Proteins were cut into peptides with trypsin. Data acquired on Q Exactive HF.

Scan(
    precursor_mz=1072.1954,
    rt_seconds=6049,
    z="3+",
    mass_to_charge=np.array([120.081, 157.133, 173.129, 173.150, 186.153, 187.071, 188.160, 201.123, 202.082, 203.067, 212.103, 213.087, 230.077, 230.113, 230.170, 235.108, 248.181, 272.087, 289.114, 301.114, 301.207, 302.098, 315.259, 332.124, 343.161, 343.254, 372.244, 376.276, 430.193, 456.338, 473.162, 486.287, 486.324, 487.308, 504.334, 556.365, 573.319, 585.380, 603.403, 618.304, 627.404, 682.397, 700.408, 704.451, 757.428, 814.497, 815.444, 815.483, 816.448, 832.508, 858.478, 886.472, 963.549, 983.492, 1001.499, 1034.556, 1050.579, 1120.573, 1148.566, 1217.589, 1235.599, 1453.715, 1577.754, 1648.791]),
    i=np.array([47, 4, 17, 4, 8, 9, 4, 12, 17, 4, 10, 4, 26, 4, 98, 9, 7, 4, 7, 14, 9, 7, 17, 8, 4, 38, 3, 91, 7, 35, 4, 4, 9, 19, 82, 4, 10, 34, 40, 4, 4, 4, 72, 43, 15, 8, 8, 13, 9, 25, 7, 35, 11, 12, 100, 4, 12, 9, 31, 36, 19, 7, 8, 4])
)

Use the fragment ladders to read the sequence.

For the precursor at m/z 1072.1954 in charge state 3+, the neutral mass is 3213.564 Da.

y ions in order from the C-terminus, measured from water plus a proton (19.018):
y1 376.276: +357.258 = K(+229.16)
y2 504.334: +128.058 = Q
y3 603.403: +99.069 = V
y4 704.451: +101.048 = T
y5 832.508: +128.057 = Q
y6 963.549: +131.041 = M
y7 1050.579: +87.030 = S
y ion 1453.715: +403.136 = unidentified residues
From the end of the y ladder to the whole peptide (MH+): 1760.86 = unidentified residues

With a proton (1.007) as the starting point, the b ladder from the N-terminus reads:
b1 343.254: +342.247 = L/I with the terminal +229.16
b2 456.338: +113.084 = L/I
b3 585.380: +129.042 = E
b4 700.408: +115.028 = D
b5 757.428: +57.020 = G
b6 886.472: +129.044 = E
b7 1001.499: +115.027 = D
b8 1148.566: +147.067 = F
b9 1235.599: +87.033 = S
b ion 1577.754: +342.155 = unidentified residues
b ion 1648.791: +71.037 = A

The complement of y 1453.715 lies 113.07 from b 1648.791: L/I

The steps fix [+229.1629]-LLEDGEDFS{342.155}AL{403.136}SMQTVQK[+229.1629], where a mass stands for residues that they leave open. I and L are not distinguished.

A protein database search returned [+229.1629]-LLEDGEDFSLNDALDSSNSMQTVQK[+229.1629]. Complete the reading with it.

342.155: LND, 342.154 by calculation
403.136: DSSN, 403.134 by calculation
Calculated mass 3213.575 Da; observed 3213.564 Da.

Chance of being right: 0.99
Ions assigned: 120.081 [immonium F] | 173.129 [internal SL-CO] | 187.071 [internal GE] | 201.123 [internal SL] | 202.082 [internal SN] | 203.067 [internal DS] | 212.103 [internal QT-H2O] | 230.077 [internal ND] | 230.113 [internal QT] | 230.170 [tag ion] | 235.108 [internal FS] | 289.114 [internal SSN] | 301.114 [internal NDA] | 302.098 [internal EDG] | 315.259 [a1] | 343.161 [internal LND] | 343.254 [b1] | 376.276 [y1] | 430.193 [internal SLND] | 456.338 [b2] | 486.324 [y2-H2O] | 487.308 [y2-NH3] | 504.334 [y2] | 585.380 [b3] | 603.403 [y3] | 682.397 [b4-H2O] | 700.408 [b4] | 704.451 [y4] | 757.428 [b5] | 814.497 [y5-H2O] | 815.483 [y5-NH3] | 832.508 [y5] | 858.478 [a6] | 886.472 [b6] | 963.549 [y6] | 983.492 [b7-H2O] | 1001.499 [b7] | 1050.579 [y7] | 1120.573 [a8] | 1148.566 [b8] | 1217.589 [b9-H2O] | 1235.599 [b9] | 1453.715 [y11] | 1577.754 [b12] | 1648.791 [b13]